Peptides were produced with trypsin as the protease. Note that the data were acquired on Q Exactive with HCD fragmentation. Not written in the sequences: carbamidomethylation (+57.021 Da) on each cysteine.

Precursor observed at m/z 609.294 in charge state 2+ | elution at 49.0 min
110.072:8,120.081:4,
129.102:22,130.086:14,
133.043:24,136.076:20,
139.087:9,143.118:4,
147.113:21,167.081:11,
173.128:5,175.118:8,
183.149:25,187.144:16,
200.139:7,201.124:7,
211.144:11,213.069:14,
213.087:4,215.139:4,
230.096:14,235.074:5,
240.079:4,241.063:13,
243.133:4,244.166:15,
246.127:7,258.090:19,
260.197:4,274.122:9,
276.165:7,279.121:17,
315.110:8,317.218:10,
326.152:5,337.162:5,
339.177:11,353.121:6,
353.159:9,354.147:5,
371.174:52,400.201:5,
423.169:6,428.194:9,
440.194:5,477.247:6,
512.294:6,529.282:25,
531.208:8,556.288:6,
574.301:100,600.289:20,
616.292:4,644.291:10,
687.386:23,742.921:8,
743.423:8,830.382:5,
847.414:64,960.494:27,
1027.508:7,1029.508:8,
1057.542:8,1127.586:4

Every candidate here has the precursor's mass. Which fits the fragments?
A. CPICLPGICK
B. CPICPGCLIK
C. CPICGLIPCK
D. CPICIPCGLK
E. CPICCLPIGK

Answer: D (CPICIPCGLK).

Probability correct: 99%
Ions assigned:
- 574.301: y5+
- 847.414: y7+
- 371.174: b3+
- 960.494: y8+
- 529.282: y9++
- 183.149: int. PI-CO
- 133.043: a1+
- 687.386: y6+
- 129.102: y1-H2O+
- 147.113: y1+
- 600.289: precursor-H2O++
- 258.090: b2+
- 130.086: y1-NH3+
- 230.096: a2+
- 211.144: int. PI
- 317.218: y3+
- 644.291: b5+
- 428.194: int. IPCG
- 353.159: b3-H2O+
- 274.122: int. IC
- 315.110: int. PCG
- 1057.542: y9+
- 531.208: b4+
- 246.127: int. IC-CO
- 477.247: y4+
- 830.382: y7-NH3+
- 260.197: y2+
- 616.292: a5+
- 240.079: b2-H2O+